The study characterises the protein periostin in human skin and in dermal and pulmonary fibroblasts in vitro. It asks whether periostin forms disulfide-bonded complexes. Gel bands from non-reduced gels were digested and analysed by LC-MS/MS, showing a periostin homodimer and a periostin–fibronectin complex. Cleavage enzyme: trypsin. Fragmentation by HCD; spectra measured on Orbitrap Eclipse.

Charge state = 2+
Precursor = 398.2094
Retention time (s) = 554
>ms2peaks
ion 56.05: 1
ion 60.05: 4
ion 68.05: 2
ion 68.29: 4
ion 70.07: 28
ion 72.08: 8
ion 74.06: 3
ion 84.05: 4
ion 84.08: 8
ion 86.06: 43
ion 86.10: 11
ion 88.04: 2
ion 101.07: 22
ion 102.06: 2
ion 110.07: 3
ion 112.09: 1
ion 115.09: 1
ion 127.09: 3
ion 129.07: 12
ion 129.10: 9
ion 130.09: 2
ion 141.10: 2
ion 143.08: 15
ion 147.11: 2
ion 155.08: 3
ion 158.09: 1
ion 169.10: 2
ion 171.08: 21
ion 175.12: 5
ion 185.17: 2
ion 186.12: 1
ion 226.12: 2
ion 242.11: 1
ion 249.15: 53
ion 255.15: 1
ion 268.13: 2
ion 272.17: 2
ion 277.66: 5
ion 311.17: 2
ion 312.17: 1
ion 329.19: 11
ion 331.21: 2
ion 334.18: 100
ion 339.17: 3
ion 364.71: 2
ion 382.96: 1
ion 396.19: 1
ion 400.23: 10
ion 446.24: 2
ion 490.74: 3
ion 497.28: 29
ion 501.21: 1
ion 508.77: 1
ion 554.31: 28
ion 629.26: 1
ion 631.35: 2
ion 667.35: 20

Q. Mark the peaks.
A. 175.12 -> y(1) | 272.17 -> y(2) | 329.19 -> y(3) | 400.23 -> y(4) | 497.28 -> y(5) | 249.15 -> y(5)^2 | 554.31 -> y(6) | 277.66 -> y(6)^2 | 667.35 -> y(7) | 334.18 -> y(7)^2 | 129.07 -> b(2) | 242.11 -> b(3) | 396.19 -> b(5) | 158.09 -> y(1)-NH3 | 255.15 -> y(2)-NH3 | 312.17 -> y(3)-NH3 | 101.07 -> a(2) | 127.09 -> internal GP-CO | 141.10 -> internal PA-CO | 143.08 -> internal P[Oxidation]G-CO | 155.08 -> internal GP | 169.10 -> internal PA | 171.08 -> internal P[Oxidation]G | 226.12 -> internal GPA | 268.13 -> internal P[Oxidation]GP | 339.17 -> internal AP[Oxidation]GP | 70.07 -> imm. P | 112.09 -> imm. R-NH3

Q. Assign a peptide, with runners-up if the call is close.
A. GAP[Oxidation]GPAGPR, probability 90%

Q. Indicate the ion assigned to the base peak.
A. That's y(7)^2 at m/z 334.18, in other words the last 7 residues (PGPAGPR), charge 2+.

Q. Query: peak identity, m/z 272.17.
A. The m/z 272.17 peak is y(2), meaning the last 2 residues (PR), charge 1+.

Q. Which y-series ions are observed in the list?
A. y1, y2, y3, y4, y5, y6 and y7.